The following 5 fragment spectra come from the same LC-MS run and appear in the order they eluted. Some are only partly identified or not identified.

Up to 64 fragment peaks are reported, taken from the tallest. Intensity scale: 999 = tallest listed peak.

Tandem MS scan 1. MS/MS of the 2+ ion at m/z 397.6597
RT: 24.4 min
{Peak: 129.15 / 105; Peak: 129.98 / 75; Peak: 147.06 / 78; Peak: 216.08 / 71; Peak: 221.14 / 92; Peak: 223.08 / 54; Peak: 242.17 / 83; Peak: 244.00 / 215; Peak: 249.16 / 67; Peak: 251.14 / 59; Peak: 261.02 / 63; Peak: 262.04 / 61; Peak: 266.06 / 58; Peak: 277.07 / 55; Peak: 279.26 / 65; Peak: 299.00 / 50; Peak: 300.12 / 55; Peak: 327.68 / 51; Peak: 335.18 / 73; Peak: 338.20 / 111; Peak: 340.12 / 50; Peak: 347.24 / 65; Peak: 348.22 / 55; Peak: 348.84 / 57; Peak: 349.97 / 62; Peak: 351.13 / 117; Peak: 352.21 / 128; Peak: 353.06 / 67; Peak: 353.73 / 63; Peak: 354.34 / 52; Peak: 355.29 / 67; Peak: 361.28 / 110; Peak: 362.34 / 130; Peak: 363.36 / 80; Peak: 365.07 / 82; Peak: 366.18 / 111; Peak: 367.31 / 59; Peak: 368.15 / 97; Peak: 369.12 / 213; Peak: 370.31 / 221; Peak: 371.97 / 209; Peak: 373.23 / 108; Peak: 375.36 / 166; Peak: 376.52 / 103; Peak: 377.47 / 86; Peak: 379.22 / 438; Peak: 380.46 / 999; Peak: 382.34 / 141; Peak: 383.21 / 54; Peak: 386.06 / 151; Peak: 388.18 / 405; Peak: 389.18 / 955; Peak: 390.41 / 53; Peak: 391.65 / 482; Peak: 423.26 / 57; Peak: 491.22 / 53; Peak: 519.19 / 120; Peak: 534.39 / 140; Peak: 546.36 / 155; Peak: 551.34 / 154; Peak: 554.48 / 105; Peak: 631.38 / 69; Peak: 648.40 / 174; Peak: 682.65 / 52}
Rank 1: unknown

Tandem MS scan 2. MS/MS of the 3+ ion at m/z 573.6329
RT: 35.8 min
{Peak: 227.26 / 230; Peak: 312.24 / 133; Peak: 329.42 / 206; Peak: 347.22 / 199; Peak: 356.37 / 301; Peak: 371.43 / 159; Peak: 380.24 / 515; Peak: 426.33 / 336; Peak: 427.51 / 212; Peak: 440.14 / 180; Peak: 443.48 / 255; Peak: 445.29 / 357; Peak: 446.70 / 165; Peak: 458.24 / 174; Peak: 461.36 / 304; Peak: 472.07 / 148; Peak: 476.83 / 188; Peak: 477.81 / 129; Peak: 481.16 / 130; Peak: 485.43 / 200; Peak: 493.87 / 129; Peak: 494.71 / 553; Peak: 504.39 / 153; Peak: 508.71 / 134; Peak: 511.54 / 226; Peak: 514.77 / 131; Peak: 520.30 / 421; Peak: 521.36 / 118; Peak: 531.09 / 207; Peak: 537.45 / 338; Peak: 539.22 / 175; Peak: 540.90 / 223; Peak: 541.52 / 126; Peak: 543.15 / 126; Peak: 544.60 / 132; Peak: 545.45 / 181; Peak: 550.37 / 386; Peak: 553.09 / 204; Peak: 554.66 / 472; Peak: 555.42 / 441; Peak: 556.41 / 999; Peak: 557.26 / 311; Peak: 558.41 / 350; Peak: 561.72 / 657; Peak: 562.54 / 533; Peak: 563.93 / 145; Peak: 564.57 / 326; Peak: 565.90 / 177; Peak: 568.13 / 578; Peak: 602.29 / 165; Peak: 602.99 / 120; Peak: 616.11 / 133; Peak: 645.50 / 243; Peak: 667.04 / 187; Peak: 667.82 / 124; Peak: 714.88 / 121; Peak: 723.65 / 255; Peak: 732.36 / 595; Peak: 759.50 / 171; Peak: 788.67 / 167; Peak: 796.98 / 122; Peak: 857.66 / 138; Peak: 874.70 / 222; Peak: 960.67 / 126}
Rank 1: GSENKTDLDNSIGIKK
Probability: 99%
Competing matches: none found
Modifications: none | Monoisotopic mass: 1717.8846 Da | Precursor error: -4.5 ppm | Intensity explained: 24% | Bond coverage: 9 of 15
Assignments:
{Peak: 227.26 / 230 unknown; Peak: 312.24 / 133 unknown; Peak: 329.42 / 206 unknown; Peak: 347.22 / 199 unknown; Peak: 356.37 / 301 unknown; Peak: 371.43 / 159 unknown; Peak: 380.24 / 515 y7++; Peak: 426.33 / 336 unknown; Peak: 427.51 / 212 unknown; Peak: 440.14 / 180 unknown; Peak: 443.48 / 255 unknown; Peak: 445.29 / 357 y4; Peak: 446.70 / 165 unknown; Peak: 458.24 / 174 unknown; Peak: 461.36 / 304 unknown; Peak: 472.07 / 148 unknown; Peak: 476.83 / 188 unknown; Peak: 477.81 / 129 unknown; Peak: 481.16 / 130 unknown; Peak: 485.43 / 200 unknown; Peak: 493.87 / 129 unknown; Peak: 494.71 / 553 y9++; Peak: 504.39 / 153 unknown; Peak: 508.71 / 134 unknown; Peak: 511.54 / 226 unknown; Peak: 514.77 / 131 unknown; Peak: 520.30 / 421 unknown; Peak: 521.36 / 118 unknown; Peak: 531.09 / 207 unknown; Peak: 537.45 / 338 unknown; Peak: 539.22 / 175 unknown; Peak: 540.90 / 223 unknown; Peak: 541.52 / 126 unknown; Peak: 543.15 / 126 unknown; Peak: 544.60 / 132 unknown; Peak: 545.45 / 181 unknown; Peak: 550.37 / 386 unknown; Peak: 553.09 / 204 unknown; Peak: 554.66 / 472 y15+++; Peak: 555.42 / 441 unknown; Peak: 556.41 / 999 unknown; Peak: 557.26 / 311 unknown; Peak: 558.41 / 350 y5; Peak: 561.72 / 657 unknown; Peak: 562.54 / 533 unknown; Peak: 563.93 / 145 unknown; Peak: 564.57 / 326 unknown; Peak: 565.90 / 177 unknown; Peak: 568.13 / 578 unknown; Peak: 602.29 / 165 y11++; Peak: 602.99 / 120 unknown; Peak: 616.11 / 133 unknown; Peak: 645.50 / 243 y6; Peak: 667.04 / 187 unknown; Peak: 667.82 / 124 unknown; Peak: 714.88 / 121 unknown; Peak: 723.65 / 255 y13++; Peak: 732.36 / 595 b7; Peak: 759.50 / 171 y7; Peak: 788.67 / 167 unknown; Peak: 796.98 / 122 unknown; Peak: 857.66 / 138 unknown; Peak: 874.70 / 222 y8; Peak: 960.67 / 126 unknown}

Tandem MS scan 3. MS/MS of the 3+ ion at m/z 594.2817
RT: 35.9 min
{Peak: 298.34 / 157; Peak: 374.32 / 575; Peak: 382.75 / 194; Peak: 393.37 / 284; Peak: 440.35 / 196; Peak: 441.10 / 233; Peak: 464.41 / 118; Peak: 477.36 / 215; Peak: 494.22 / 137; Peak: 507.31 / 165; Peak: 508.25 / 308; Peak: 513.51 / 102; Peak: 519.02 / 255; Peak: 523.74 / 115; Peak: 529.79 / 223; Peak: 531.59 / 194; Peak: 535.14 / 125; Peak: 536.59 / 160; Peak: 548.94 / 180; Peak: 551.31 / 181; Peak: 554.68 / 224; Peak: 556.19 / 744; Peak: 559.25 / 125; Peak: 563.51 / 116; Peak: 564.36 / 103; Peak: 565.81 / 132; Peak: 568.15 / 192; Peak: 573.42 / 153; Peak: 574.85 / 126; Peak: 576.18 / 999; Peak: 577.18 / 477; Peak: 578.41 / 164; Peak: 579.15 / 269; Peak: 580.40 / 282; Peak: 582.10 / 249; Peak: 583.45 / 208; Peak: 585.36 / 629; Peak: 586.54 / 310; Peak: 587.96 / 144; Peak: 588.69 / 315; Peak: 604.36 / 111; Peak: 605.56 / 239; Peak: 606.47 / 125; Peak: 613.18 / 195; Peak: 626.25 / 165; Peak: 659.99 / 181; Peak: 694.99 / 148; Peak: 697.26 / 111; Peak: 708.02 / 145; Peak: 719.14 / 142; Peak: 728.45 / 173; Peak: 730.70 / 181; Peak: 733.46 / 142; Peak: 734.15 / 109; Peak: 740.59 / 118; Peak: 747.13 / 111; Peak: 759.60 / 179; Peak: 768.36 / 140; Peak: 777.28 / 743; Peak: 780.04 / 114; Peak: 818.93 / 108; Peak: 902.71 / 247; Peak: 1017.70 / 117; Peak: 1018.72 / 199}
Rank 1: DLSLKTEDDQKDMSR
Probability: 95%
Competing matches: none found
Modifications: none | Monoisotopic mass: 1779.8309 Da | Precursor error: -4.3 ppm | Intensity explained: 26% | Bond coverage: 9 of 14
Assignments:
{Peak: 298.34 / 157 b3-H2O; Peak: 374.32 / 575 unknown; Peak: 382.75 / 194 unknown; Peak: 393.37 / 284 y3; Peak: 440.35 / 196 y7++; Peak: 441.10 / 233 unknown; Peak: 464.41 / 118 unknown; Peak: 477.36 / 215 unknown; Peak: 494.22 / 137 unknown; Peak: 507.31 / 165 unknown; Peak: 508.25 / 308 y4; Peak: 513.51 / 102 unknown; Peak: 519.02 / 255 unknown; Peak: 523.74 / 115 unknown; Peak: 529.79 / 223 unknown; Peak: 531.59 / 194 unknown; Peak: 535.14 / 125 unknown; Peak: 536.59 / 160 unknown; Peak: 548.94 / 180 unknown; Peak: 551.31 / 181 unknown; Peak: 554.68 / 224 unknown; Peak: 556.19 / 744 y14+++; Peak: 559.25 / 125 unknown; Peak: 563.51 / 116 unknown; Peak: 564.36 / 103 unknown; Peak: 565.81 / 132 unknown; Peak: 568.15 / 192 unknown; Peak: 573.42 / 153 b10++; Peak: 574.85 / 126 unknown; Peak: 576.18 / 999 unknown; Peak: 577.18 / 477 unknown; Peak: 578.41 / 164 unknown; Peak: 579.15 / 269 unknown; Peak: 580.40 / 282 unknown; Peak: 582.10 / 249 unknown; Peak: 583.45 / 208 unknown; Peak: 585.36 / 629 unknown; Peak: 586.54 / 310 unknown; Peak: 587.96 / 144 unknown; Peak: 588.69 / 315 p-H2O+++; Peak: 604.36 / 111 unknown; Peak: 605.56 / 239 unknown; Peak: 606.47 / 125 unknown; Peak: 613.18 / 195 y10++; Peak: 626.25 / 165 unknown; Peak: 659.99 / 181 unknown; Peak: 694.99 / 148 b12++; Peak: 697.26 / 111 unknown; Peak: 708.02 / 145 unknown; Peak: 719.14 / 142 unknown; Peak: 728.45 / 173 unknown; Peak: 730.70 / 181 unknown; Peak: 733.46 / 142 y12++; Peak: 734.15 / 109 unknown; Peak: 740.59 / 118 unknown; Peak: 747.13 / 111 unknown; Peak: 759.60 / 179 unknown; Peak: 768.36 / 140 unknown; Peak: 777.28 / 743 y13++; Peak: 780.04 / 114 unknown; Peak: 818.93 / 108 unknown; Peak: 902.71 / 247 b8; Peak: 1017.70 / 117 b9; Peak: 1018.72 / 199 unknown}

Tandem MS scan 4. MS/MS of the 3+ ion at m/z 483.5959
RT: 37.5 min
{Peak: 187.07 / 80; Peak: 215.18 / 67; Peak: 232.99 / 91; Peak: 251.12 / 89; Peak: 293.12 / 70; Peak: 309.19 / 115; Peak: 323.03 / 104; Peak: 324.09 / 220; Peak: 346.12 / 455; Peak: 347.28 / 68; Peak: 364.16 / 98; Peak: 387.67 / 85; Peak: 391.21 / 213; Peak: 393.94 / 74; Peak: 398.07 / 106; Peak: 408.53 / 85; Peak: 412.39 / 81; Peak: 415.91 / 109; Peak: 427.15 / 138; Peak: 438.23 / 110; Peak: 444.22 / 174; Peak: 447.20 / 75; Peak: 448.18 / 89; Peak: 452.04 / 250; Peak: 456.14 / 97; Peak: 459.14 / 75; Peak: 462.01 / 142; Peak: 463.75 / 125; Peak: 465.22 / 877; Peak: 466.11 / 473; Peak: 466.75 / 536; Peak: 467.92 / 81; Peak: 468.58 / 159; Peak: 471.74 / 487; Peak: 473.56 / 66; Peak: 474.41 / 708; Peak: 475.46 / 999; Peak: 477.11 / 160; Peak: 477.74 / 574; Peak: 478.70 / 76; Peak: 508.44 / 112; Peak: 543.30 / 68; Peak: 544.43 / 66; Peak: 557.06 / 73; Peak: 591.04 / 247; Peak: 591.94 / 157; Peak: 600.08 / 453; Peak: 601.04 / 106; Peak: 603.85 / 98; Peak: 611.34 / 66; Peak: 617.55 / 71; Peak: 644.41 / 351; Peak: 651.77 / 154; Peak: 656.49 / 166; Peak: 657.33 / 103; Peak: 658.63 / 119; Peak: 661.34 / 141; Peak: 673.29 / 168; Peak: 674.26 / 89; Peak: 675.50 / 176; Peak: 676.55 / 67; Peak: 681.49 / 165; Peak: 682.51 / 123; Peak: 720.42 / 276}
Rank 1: HIWAHEGVKPFK
Probability: 90%
Competing matches: none found
Modifications: none | Monoisotopic mass: 1447.7725 Da | Precursor error: -4.5 ppm | Intensity explained: 21% | Bond coverage: 6 of 11
Assignments:
{Peak: 187.07 / 80 unknown; Peak: 215.18 / 67 unknown; Peak: 232.99 / 91 unknown; Peak: 251.12 / 89 b2; Peak: 293.12 / 70 unknown; Peak: 309.19 / 115 unknown; Peak: 323.03 / 104 unknown; Peak: 324.09 / 220 unknown; Peak: 346.12 / 455 unknown; Peak: 347.28 / 68 unknown; Peak: 364.16 / 98 unknown; Peak: 387.67 / 85 b6++; Peak: 391.21 / 213 y3; Peak: 393.94 / 74 unknown; Peak: 398.07 / 106 unknown; Peak: 408.53 / 85 unknown; Peak: 412.39 / 81 unknown; Peak: 415.91 / 109 unknown; Peak: 427.15 / 138 unknown; Peak: 438.23 / 110 unknown; Peak: 444.22 / 174 unknown; Peak: 447.20 / 75 unknown; Peak: 448.18 / 89 unknown; Peak: 452.04 / 250 unknown; Peak: 456.14 / 97 unknown; Peak: 459.14 / 75 unknown; Peak: 462.01 / 142 unknown; Peak: 463.75 / 125 unknown; Peak: 465.22 / 877 unknown; Peak: 466.11 / 473 unknown; Peak: 466.75 / 536 unknown; Peak: 467.92 / 81 unknown; Peak: 468.58 / 159 unknown; Peak: 471.74 / 487 y8++; Peak: 473.56 / 66 unknown; Peak: 474.41 / 708 unknown; Peak: 475.46 / 999 unknown; Peak: 477.11 / 160 unknown; Peak: 477.74 / 574 p-H2O+++; Peak: 478.70 / 76 unknown; Peak: 508.44 / 112 b4; Peak: 543.30 / 68 unknown; Peak: 544.43 / 66 unknown; Peak: 557.06 / 73 unknown; Peak: 591.04 / 247 unknown; Peak: 591.94 / 157 unknown; Peak: 600.08 / 453 y10++; Peak: 601.04 / 106 unknown; Peak: 603.85 / 98 unknown; Peak: 611.34 / 66 unknown; Peak: 617.55 / 71 unknown; Peak: 644.41 / 351 unknown; Peak: 651.77 / 154 b11++; Peak: 656.49 / 166 y11++; Peak: 657.33 / 103 unknown; Peak: 658.63 / 119 unknown; Peak: 661.34 / 141 unknown; Peak: 673.29 / 168 unknown; Peak: 674.26 / 89 unknown; Peak: 675.50 / 176 y6; Peak: 676.55 / 67 y6 M+1; Peak: 681.49 / 165 unknown; Peak: 682.51 / 123 unknown; Peak: 720.42 / 276 unknown}

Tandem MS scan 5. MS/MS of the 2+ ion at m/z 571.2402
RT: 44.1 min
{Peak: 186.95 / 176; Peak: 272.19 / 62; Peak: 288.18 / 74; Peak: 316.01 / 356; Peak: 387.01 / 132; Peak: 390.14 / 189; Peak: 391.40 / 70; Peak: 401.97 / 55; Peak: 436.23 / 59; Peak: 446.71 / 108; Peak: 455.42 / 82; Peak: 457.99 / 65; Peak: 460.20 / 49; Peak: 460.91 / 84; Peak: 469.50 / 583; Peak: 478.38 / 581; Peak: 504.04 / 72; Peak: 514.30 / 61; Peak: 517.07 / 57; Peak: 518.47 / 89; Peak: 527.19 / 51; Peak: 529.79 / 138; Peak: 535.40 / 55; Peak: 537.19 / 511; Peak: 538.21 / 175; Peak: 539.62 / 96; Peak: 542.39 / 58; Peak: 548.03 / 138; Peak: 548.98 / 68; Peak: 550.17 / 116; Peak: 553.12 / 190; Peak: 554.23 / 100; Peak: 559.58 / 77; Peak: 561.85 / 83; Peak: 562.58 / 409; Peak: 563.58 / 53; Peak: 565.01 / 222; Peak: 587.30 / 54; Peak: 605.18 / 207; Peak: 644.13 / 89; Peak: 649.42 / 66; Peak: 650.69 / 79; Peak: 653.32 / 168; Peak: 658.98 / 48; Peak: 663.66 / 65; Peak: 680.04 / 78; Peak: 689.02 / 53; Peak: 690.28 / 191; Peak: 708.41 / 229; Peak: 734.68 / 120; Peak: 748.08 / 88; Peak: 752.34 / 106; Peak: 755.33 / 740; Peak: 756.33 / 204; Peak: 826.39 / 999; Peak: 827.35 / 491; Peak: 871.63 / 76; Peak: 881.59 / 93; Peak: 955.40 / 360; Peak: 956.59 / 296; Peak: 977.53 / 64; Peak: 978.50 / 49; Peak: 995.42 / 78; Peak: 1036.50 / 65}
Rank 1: unassigned

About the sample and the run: Species sampled: Homo sapiens. The peptides result from digestion with trypsin. Peptides were fragmented with CID and the spectra were recorded on LTQ Orbitrap Velos. Fragments were measured at unit resolution, so match them within 0.5 m/z.